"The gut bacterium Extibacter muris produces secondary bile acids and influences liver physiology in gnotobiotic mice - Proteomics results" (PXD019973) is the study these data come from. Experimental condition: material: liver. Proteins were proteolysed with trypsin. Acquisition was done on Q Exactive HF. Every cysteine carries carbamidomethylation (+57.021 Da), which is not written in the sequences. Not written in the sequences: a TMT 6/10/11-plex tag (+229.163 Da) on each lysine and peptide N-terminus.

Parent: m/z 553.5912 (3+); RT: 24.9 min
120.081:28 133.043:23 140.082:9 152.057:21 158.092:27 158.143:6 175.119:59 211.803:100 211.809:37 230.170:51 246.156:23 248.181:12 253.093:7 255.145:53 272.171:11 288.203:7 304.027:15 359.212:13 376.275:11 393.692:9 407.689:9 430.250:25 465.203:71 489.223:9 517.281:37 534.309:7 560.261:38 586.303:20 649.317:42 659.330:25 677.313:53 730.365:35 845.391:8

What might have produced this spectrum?
#1 EASCHDAVAGCPR (prob. 99%)

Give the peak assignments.
465.20 -> b6++; 175.12 -> y1; 677.31 -> b4; 255.15 -> y2-NH3; 230.17 -> cleaved tag; 649.32 -> a4; 560.26 -> y5; 517.28 -> b3; 730.37 -> y7; 158.09 -> y1-NH3; 659.33 -> y6; 430.25 -> b2; 133.04 -> imm. C(cam); 359.21 -> b1; 272.17 -> y2; 489.22 -> y4; 407.69 -> b5++; 845.39 -> y8; 253.09 -> int(HD)

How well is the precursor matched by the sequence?
Theoretical m/z 553.5907; mass error +0.8 ppm.

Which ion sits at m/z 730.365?
mz=730.365; ion=y7; description=the last 7 residues (AVAGCPR), charge 1+